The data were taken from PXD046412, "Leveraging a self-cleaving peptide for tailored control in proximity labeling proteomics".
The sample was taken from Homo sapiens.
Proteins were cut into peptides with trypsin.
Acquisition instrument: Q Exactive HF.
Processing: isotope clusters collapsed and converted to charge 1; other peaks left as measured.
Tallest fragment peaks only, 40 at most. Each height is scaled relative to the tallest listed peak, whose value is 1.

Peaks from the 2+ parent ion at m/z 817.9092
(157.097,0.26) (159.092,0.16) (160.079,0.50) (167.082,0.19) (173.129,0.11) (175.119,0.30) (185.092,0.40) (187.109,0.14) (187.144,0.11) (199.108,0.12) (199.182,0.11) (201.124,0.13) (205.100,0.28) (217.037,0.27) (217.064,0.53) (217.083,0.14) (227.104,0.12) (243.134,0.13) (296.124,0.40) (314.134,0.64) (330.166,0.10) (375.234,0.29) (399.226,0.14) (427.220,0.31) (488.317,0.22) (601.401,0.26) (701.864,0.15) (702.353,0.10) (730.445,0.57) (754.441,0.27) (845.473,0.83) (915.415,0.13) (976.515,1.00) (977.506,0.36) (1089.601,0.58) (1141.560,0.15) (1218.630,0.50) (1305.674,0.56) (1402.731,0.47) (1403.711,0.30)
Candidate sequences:
1. MTPSELMDEIISIR (very strong)
Modified residues: none
Chemical formula: C69H119N17O24S2
Calculated mass: 1633.8055 Da
Bonds covered: 11 of 13
Taxon: Homo sapiens
Ion assignments: 976.515 [y8+], 845.473 [y7+], 314.134 [internal PSE], 1089.601 [y9+], 730.445 [y6+], 1305.674 [y11+], 1218.630 [y10+], 1402.731 [y12+], 296.124 [internal PSE-H2O], 185.092 [internal PS], 427.220 [internal PSEL], 175.119 [y1+], 375.234 [y3+], 205.100 [a2+], 601.401 [y5+], 157.097 [internal PS-CO], 488.317 [y4+], 167.082 [internal PS-H2O], 701.864 [y12++], 217.083 [internal SE], 201.124 [internal IS], 243.134 [internal EL], 199.108 [internal TP], 173.129 [internal IS-CO], 330.166 [internal SEL]